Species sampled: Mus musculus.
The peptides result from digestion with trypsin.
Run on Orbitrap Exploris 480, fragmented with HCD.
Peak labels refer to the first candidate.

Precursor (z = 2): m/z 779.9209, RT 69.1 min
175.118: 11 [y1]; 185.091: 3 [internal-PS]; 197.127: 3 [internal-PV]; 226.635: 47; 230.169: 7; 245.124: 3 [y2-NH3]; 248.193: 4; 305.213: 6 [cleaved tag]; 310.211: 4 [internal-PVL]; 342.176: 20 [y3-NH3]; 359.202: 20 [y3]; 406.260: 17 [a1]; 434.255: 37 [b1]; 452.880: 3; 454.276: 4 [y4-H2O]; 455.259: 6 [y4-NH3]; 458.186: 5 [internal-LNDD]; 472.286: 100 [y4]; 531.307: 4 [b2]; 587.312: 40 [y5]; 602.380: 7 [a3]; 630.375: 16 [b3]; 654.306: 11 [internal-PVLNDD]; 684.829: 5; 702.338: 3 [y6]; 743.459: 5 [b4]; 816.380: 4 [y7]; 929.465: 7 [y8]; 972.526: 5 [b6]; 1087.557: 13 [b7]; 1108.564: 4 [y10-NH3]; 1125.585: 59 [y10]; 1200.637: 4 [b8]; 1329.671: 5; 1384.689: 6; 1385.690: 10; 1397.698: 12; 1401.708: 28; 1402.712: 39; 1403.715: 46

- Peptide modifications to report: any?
  Yes. Present: a TMTpro tag on the N-terminus.

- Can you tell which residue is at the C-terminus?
  Arginine, written R.

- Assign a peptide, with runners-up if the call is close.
  (tmtpro)-EPVLNDDLPSR, probability 99%

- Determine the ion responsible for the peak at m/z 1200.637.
  The signal at m/z 1200.637 corresponds to b8, namely the first 8 residues (EPVLNDDL), charge 1+.

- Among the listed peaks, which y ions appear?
  y1, y3, y4, y5, y6, y7, y8 and y10.

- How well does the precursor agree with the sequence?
  The calculated m/z comes out at 779.9234, for an error of -3.3 ppm.